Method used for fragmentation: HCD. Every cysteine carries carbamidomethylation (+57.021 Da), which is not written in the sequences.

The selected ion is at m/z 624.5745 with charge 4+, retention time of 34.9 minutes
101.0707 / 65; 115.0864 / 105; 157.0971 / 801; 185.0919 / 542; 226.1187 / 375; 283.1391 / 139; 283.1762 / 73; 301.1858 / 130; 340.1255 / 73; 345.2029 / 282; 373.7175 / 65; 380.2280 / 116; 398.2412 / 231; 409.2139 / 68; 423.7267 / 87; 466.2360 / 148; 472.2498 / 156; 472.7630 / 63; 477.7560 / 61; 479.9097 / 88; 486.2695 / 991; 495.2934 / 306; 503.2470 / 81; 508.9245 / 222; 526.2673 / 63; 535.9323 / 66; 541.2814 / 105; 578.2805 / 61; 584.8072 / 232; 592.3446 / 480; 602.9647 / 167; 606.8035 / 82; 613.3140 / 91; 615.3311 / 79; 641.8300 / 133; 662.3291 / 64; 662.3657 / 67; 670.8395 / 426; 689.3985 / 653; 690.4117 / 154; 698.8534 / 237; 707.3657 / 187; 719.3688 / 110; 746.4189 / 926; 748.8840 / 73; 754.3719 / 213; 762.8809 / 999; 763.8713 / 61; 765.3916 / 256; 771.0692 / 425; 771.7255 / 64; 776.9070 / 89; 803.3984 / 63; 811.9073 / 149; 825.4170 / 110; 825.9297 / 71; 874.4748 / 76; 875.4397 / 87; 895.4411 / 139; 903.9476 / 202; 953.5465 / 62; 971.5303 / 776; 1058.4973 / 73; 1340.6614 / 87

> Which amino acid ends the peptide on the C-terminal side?
Lysine, symbol K.

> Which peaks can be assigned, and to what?
ion	m/z
y3 +PGK	301.1858
y4 +P	398.2412
y5 +P	495.2934
y6 +P	592.3446
y7 +P	689.3985
y7(2+)	345.2029
y8 +G	746.4189
y8(2+)	373.7175
y9 +Q	874.4748
y10 +P	971.5303
y10(2+)	486.2695
y17(2+)	825.4170
y24(3+)	771.0692
b2 +SP	185.0919
b9(2+)	423.7267
b10(2+) +P	472.2498
b12(2+) +PQ	584.8072
b13(2+) +G	613.3140
b14(2+) +G	641.8300
b15(2+) +N	698.8534
b16(2+) +Q	762.8809
b18(2+) +PQ	875.4397
b19(2+) +G	903.9476
y3-H2O	283.1762
y4-H2O	380.2280
y10-NH3(2+)	477.7560
b16-NH3(2+)	754.3719
b19-NH3(2+)	895.4411
a2	157.0971
int. PQ	226.1187
int. PQG	283.1391
imm. Q	101.0707

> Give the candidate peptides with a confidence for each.
SPPGKPQGPPPQGGNQPQGPPPPPGK
Probability correct: 0.99

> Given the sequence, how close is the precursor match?
Expected m/z 624.5752; deviation -1.1 ppm.